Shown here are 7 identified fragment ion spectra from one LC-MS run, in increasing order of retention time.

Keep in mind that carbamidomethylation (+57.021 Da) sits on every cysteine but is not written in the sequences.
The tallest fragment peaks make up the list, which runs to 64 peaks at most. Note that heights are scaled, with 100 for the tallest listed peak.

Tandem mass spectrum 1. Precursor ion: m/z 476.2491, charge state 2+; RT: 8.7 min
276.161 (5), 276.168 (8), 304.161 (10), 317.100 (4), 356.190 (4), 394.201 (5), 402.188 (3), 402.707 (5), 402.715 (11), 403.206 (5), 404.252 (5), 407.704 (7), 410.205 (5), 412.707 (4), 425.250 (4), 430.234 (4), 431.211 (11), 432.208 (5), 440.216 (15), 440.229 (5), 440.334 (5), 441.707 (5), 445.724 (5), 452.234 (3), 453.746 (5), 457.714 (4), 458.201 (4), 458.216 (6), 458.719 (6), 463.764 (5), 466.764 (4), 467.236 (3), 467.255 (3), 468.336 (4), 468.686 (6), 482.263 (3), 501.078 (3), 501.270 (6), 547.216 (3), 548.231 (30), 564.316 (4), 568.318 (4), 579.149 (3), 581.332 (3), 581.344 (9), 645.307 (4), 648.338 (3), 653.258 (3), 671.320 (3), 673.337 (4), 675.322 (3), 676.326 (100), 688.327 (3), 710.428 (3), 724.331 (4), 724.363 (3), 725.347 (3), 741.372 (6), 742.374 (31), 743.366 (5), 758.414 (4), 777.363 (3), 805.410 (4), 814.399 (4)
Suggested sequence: FKKDEER
Chance of being right: 95%
Also possible: none
Modified residues: none
Identified fragments:
ion	m/z
b2	276.168
y2	304.161
y6-NH3++	394.201
y6++	402.715
internal-KKDE	501.270
y4	548.231
b5	648.338
y5	676.326

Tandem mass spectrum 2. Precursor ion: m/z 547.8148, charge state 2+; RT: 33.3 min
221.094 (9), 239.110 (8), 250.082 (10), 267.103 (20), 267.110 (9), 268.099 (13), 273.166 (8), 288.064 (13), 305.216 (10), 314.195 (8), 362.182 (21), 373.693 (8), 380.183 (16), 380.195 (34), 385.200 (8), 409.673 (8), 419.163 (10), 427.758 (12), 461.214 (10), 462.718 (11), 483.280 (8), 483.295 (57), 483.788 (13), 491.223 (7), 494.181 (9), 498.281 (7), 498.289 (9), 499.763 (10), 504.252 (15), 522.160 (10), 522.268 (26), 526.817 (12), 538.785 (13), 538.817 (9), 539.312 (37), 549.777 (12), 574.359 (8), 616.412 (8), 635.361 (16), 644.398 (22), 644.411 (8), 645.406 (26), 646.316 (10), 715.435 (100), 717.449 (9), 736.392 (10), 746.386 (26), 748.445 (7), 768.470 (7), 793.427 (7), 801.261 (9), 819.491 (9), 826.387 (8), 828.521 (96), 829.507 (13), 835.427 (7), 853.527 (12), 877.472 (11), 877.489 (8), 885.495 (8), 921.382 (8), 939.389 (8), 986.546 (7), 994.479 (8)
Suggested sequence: EHLAALEIAK
Chance of being right: 99%
Also possible: none
Modified residues: none
Identified fragments:
ion	m/z
a2	239.110
b2	267.110
y6-NH3++	314.195
b3-H2O	362.182
b7-H2O++	373.693
b3	380.195
y9++	483.295
b5-H2O	504.252
b5	522.268
precursor-H2O++	538.817
b6	635.361
y6	644.398
y7	715.435
b7-H2O	746.386
y8	828.521
b8	877.472

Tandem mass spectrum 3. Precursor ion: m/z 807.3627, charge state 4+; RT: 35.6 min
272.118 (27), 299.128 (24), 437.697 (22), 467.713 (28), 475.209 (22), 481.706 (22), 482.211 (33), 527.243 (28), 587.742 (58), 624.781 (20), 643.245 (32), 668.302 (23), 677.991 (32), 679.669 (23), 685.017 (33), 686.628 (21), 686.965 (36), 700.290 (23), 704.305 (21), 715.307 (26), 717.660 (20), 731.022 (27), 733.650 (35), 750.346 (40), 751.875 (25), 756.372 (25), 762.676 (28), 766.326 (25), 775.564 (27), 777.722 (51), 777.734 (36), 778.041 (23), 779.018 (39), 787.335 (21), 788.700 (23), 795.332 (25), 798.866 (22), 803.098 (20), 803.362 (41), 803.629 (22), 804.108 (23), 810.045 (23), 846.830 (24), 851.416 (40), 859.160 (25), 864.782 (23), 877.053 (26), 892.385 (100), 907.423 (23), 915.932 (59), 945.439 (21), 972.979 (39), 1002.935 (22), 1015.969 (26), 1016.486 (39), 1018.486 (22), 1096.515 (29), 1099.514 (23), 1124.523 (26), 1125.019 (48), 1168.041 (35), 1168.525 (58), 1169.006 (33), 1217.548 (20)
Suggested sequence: KTNDSCSVSGCSLEGSHHLAASNLDGYMTK
Chance of being right: 90%
Also possible: none
Modified residues: only the fixed ones
Identified fragments:
ion	m/z
b8-H2O++	437.697
b9-NH3++	481.706
b21+++	733.650
b22+++	762.676
y22+++	779.018
precursor-NH3++++	803.098
y16++	851.416
b8	892.385
y17-NH3++	907.423
y17++	915.932
y19++	1015.969
y10	1099.514
y21++	1124.523
y21++ isotope	1125.019
y22++	1168.041
y23++	1217.548

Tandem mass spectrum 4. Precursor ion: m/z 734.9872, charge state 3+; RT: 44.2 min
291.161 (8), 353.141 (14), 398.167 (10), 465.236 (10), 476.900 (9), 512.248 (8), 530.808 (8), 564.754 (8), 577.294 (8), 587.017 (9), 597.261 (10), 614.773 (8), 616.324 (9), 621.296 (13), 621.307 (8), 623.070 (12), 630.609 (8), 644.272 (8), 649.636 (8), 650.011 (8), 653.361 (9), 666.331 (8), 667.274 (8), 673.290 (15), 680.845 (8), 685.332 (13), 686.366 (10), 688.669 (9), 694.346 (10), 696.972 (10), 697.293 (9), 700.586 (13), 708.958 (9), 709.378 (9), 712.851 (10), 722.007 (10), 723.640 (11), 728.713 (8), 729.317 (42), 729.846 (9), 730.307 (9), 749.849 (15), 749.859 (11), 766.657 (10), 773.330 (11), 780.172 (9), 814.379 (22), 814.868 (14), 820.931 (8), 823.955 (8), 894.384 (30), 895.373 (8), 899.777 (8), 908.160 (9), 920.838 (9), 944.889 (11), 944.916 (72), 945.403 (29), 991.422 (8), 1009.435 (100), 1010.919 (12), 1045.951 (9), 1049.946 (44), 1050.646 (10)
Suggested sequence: NAETCEEQIREAMESYSR
Chance of being right: 99%
Also possible: none
Modified residues: only the fixed ones
Identified fragments:
ion	m/z
b4-H2O	398.167
y4	512.248
y9++	564.754
y10++	621.296
y16+++	673.290
y11++	685.332
y17+++	696.972
precursor-NH3+++	729.317
y12++	749.849
b13-NH3++	773.330
y13++	814.379
y14++	894.384
y15++	944.916
y16++	1009.435

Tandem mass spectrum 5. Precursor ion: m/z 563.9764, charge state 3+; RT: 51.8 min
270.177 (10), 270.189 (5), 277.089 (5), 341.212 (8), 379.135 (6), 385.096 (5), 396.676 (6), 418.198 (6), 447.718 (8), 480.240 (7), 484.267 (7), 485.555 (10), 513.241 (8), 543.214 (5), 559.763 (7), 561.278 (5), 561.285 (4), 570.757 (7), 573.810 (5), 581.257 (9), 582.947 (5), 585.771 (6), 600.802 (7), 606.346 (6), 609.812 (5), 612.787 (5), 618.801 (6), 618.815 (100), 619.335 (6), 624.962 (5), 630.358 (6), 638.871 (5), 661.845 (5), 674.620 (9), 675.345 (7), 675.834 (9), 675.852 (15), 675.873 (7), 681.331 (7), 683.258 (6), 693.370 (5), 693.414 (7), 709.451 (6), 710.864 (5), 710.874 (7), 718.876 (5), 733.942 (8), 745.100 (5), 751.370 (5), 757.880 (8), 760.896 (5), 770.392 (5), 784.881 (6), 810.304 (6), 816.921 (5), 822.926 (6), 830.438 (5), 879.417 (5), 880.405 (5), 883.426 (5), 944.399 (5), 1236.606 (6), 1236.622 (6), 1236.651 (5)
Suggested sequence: GIVALPEIQHALEDGK
Chance of being right: 90%
Also possible: none
Modified residues: none
Identified fragments:
ion	m/z
b3	270.177
b4	341.212
y10-H2O++	561.278
y5	561.285
y11-H2O++	609.812
y11++	618.815
y12++	675.345
y13++	710.874
y7-H2O	751.370
y8-H2O	879.417
y8-NH3	880.405
y11	1236.622

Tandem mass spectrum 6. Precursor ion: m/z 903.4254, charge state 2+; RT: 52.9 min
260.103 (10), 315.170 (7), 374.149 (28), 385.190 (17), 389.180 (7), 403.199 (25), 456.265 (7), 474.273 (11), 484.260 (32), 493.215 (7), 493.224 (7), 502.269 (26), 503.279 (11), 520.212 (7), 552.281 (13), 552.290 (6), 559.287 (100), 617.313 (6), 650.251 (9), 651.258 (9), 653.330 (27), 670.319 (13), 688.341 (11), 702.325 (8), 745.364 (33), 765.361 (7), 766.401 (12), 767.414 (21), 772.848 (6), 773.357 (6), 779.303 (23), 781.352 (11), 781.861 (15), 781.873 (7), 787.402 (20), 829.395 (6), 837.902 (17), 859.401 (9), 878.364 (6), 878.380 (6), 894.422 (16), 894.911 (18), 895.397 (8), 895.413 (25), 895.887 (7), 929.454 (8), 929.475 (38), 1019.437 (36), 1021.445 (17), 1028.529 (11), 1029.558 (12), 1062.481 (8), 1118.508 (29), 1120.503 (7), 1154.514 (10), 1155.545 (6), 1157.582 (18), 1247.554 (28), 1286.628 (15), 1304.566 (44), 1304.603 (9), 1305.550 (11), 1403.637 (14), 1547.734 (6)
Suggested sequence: MLGTVGEVCNWPEWK
Chance of being right: 99%
Also possible: none
Modified residues: only the fixed ones
Identified fragments:
ion	m/z
b4-H2O	385.190
b4	403.199
a5	474.273
b5-H2O	484.260
b5	502.269
b6	559.287
b7-H2O	670.319
b7	688.341
y11++	702.325
y5	745.364
y13-NH3++	772.848
y13++	781.352
y13++ isotope	781.861
b8	787.402
y14-NH3++	829.395
y14++	837.902
y6	859.401
precursor-H2O++	894.422
precursor-NH3++	894.911
precursor-NH3++ isotope	895.413
y7	1019.437
y8	1118.508
b11	1247.554
y10	1304.566
y11	1403.637
Probably mixed in: MQNFEEVYLTDYVR, 2+, precursor 903.92. Ions: b3 374.149, b6 779.303, b7 878.364, y7 929.475, b9 1154.514, y9 1157.582, y10 1286.628, y12 1547.734

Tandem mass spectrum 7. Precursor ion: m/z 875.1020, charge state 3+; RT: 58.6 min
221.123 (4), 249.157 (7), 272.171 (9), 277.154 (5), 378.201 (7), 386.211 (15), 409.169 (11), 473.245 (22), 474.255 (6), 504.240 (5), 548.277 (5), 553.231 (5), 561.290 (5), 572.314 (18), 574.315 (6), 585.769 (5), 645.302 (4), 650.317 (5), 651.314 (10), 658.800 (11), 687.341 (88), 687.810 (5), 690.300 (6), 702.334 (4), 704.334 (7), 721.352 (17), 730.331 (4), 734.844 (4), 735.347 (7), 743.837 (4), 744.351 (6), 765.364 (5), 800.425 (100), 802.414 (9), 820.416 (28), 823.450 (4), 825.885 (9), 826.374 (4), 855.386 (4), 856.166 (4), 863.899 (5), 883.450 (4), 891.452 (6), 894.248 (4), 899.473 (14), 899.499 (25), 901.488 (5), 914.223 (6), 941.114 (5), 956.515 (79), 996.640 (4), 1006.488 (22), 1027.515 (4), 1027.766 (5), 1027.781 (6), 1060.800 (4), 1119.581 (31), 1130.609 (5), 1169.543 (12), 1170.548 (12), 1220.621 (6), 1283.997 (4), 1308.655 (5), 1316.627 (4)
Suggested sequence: IYTTNGAVADYFSTYGVLDVSNPR
Chance of being right: 99%
Also possible: none
Modified residues: none
Identified fragments:
ion	m/z
a2	249.157
y2	272.171
b2	277.154
b3	378.201
y3	386.211
internal-STYG	409.169
y4	473.245
y5	572.314
b6	650.317
y6	687.341
b7	721.352
y7	800.425
b8-H2O	802.414
b8	820.416
b9	891.452
y8	899.499
y9	956.515
b10	1006.488
y10	1119.581
b11	1169.543
b11 isotope	1170.548
y11	1220.621
b12	1316.627

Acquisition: The sample material stems from Candidatus Lokiarchaeum ossiferum. Digestion protease: trypsin. Instrument = timsTOF HT.